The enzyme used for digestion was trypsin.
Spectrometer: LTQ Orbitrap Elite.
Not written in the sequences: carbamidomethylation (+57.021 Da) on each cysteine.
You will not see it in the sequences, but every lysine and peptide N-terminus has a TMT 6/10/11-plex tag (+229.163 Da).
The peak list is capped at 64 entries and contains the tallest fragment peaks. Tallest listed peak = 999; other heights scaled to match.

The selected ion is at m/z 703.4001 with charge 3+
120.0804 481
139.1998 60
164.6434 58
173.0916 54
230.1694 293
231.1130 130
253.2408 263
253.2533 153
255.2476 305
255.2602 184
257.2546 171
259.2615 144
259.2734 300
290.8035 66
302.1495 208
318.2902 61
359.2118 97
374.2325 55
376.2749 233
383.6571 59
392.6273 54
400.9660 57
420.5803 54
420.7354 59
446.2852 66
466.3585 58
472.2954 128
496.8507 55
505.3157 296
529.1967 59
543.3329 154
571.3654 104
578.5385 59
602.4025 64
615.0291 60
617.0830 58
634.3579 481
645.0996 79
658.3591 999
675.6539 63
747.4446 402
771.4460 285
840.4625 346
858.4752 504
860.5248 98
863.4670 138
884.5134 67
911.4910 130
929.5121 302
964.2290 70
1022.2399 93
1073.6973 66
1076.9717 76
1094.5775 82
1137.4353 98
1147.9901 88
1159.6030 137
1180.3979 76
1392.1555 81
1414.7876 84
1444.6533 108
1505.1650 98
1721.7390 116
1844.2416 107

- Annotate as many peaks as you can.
  120.0804 (Imm-F), 173.0916 (internal TA), 230.1694 (tag ion), 359.2118 (b1), 376.2749 (y1), 472.2954 (b2), 505.3157 (y2), 543.3329 (b3), 634.3579 (y3), 658.3591 (b4), 747.4446 (y4), 771.4460 (b5), 840.4625 (b6-H2O), 858.4752 (b6), 860.5248 (y5), 929.5121 (b7)

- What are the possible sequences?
  ELADISAFTALIEEK
Match confidence: 99%
Other possibilities: none